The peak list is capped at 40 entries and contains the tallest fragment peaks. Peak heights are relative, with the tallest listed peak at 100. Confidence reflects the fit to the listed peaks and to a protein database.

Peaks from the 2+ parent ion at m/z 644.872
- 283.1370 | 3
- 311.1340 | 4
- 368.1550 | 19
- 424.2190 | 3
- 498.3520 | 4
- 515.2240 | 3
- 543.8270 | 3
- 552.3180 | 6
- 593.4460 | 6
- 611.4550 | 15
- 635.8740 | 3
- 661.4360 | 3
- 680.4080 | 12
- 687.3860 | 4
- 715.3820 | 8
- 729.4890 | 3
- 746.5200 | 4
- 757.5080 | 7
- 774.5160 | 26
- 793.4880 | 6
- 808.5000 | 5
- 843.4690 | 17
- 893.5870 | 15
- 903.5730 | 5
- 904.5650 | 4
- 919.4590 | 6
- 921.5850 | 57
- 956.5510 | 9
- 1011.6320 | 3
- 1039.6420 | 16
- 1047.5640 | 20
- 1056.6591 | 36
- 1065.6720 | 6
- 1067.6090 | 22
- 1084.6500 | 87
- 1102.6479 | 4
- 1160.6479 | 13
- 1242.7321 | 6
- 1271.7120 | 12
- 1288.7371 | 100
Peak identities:
368.16 y2 +YW
515.22 y3 +F
919.46 y6 +KIY
1047.56 y7 +K
1160.65 y8 +L
611.46 b5
774.52 b6 +Y
921.59 b7 +F
1084.65 b8 +Y
593.45 b5-H2O
757.51 b6-NH3
903.57 b7-H2O
904.57 b7-NH3
1067.61 b8-NH3
746.52 a6
893.59 a7
1056.66 a8
635.87 precursor-H2O²⁺
1288.74 precursor
283.14 internal-YF-CO
311.13 internal-YF
424.22 internal-IYF
552.32 internal-KIYF
Best candidate: KLKKIYFYW
Match confidence: 99%
Elemental formula: C68H97N13O12; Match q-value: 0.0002; Taxon: Homo sapiens; Observed mass: 1287.729 Da; Order not shown by the fragments: K4-I5

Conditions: Taxonomy: Homo sapiens. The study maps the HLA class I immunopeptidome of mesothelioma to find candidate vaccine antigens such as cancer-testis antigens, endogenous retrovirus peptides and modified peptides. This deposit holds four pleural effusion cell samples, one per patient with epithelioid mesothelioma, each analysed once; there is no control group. Experimental condition: material: pleural effusion cells; clinical group: epithelioid malignant pleural mesothelioma; extract: HLA class I peptides (W6/32 immunoprecipitation). These are peptides measured without any protease digest. Instrument used: Bruker Daltonics timsTOF series.